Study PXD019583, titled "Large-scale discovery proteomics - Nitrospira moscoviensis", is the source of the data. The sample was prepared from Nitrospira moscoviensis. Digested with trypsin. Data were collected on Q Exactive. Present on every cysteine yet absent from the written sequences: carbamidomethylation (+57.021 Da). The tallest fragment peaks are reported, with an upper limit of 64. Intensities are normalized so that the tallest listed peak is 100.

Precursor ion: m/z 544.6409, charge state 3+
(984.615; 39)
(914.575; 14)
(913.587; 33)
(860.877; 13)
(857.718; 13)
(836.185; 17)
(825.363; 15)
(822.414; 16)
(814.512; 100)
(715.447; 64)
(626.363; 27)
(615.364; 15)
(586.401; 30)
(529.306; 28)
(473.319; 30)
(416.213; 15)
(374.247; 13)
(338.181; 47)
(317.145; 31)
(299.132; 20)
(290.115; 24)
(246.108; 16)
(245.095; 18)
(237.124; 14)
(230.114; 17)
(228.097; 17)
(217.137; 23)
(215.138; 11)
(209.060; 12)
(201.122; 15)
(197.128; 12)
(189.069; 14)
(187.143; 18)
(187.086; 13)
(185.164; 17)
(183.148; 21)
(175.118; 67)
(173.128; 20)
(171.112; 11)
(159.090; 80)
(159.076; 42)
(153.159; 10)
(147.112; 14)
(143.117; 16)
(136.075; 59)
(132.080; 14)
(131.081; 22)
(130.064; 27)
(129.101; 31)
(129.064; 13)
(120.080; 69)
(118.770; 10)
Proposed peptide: TGMLSSAAVVELVAKR
ID confidence: high
Close rivals: nothing close
Mods: none
Calculated mass: 1630.9076 Da
Error: -4.1 ppm
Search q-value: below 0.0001
From protein: hydroxymethylpyrimidine kinase (thiD, A0A0K2G988)
Residues: 80-95
Organism: Nitrospira moscoviensis
Order not fixed by the main ion series: T1-G2, S5-A7, A14-K15
Matched peaks:
(984.615; 39) [y9]
(914.575; 14) [unknown]
(913.587; 33) [y8]
(860.877; 13) [unknown]
(857.718; 13) [unknown]
(836.185; 17) [unknown]
(825.363; 15) [unknown]
(822.414; 16) [unknown]
(814.512; 100) [y7]
(715.447; 64) [y6]
(626.363; 27) [unknown]
(615.364; 15) [y12^2+]
(586.401; 30) [y5]
(529.306; 28) [unknown]
(473.319; 30) [y4]
(416.213; 15) [unknown]
(374.247; 13) [y3]
(338.181; 47) [unknown]
(317.145; 31) [int(SSAA)]
(299.132; 20) [unknown]
(290.115; 24) [b3]
(246.108; 16) [int(SSA)]
(245.095; 18) [unknown]
(237.124; 14) [unknown]
(230.114; 17) [int(SAA)]
(228.097; 17) [int(SSA-H2O)]
(217.137; 23) [unknown]
(215.138; 11) [unknown]
(209.060; 12) [unknown]
(201.122; 15) [unknown]
(197.128; 12) [unknown]
(189.069; 14) [unknown]
(187.143; 18) [unknown]
(187.086; 13) [unknown]
(185.164; 17) [unknown]
(183.148; 21) [unknown]
(175.118; 67) [y1]
(173.128; 20) [unknown]
(171.112; 11) [unknown]
(159.090; 80) [unknown]
(159.076; 42) [b2]
(153.159; 10) [unknown]
(147.112; 14) [unknown]
(143.117; 16) [unknown]
(136.075; 59) [unknown]
(132.080; 14) [unknown]
(131.081; 22) [a2]
(130.064; 27) [unknown]
(129.101; 31) [unknown]
(129.064; 13) [unknown]
(120.080; 69) [unknown]
(118.770; 10) [unknown]